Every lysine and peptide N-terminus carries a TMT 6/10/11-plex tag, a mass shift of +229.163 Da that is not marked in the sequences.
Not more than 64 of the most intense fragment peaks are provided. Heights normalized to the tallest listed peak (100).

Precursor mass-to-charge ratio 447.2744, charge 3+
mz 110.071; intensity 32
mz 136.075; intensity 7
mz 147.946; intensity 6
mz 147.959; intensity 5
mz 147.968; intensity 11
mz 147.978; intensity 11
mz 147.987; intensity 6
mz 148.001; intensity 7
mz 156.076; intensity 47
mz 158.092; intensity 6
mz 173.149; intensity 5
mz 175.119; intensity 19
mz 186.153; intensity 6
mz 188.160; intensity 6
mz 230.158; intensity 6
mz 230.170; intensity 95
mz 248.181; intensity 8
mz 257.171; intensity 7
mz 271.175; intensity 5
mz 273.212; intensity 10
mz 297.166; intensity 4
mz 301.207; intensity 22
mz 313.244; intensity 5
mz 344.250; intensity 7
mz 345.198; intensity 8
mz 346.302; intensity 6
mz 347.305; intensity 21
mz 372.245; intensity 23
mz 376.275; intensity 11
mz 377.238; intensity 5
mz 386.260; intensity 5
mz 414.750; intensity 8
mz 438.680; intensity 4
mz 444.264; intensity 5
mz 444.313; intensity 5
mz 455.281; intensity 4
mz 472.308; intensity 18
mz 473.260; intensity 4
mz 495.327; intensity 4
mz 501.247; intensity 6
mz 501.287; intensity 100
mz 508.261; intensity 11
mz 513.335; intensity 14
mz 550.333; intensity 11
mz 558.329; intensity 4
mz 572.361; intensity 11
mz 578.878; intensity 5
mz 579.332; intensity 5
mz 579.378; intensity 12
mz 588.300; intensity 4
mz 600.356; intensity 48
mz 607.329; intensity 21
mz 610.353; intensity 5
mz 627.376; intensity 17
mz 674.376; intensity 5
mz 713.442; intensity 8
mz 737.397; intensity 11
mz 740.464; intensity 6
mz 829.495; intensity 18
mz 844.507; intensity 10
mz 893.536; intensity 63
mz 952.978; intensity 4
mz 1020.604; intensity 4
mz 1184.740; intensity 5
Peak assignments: 156.076 y1+; 513.335 y2+; 257.171 y2++; 627.376 y3+; 740.464 y4+; 301.207 b1+; 372.245 b2+; 501.287 b3+; 600.356 b4+; 713.442 b5+; 1184.740 b7+; 495.327 y2-H2O+; 610.353 y3-NH3+; 273.212 a1+; 344.250 a2+; 572.361 a4+; 110.071 Imm-H; 230.170 tag ion
Hits:
1. AAEVLNKH (confident)
Calculated monoisotopic mass: 1338.8025 Da
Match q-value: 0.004
Protein match: Heterogeneous nuclear ribonucleoprotein M (HNRNPM, A0A8C0NIT9)
Residues: 180-187
Organism: Canis lupus
Termini: one end was not made by the enzyme
Order not fixed by the main ion series: none

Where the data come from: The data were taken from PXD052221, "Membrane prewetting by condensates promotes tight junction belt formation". The sample comes from Canis lupus familiaris. Time-resolved APEX2 proximity proteomics of ZO-1 in MDCK-II cells after a calcium switch, to follow how tight junction composition changes during belt assembly. Samples are compared with the calcium-depleted state (time zero) using TMT10plex labelling. Recorded for this sample: strain: MDCK-II. Proteins were proteolysed with trypsin. Instrument = Orbitrap Fusion Lumos.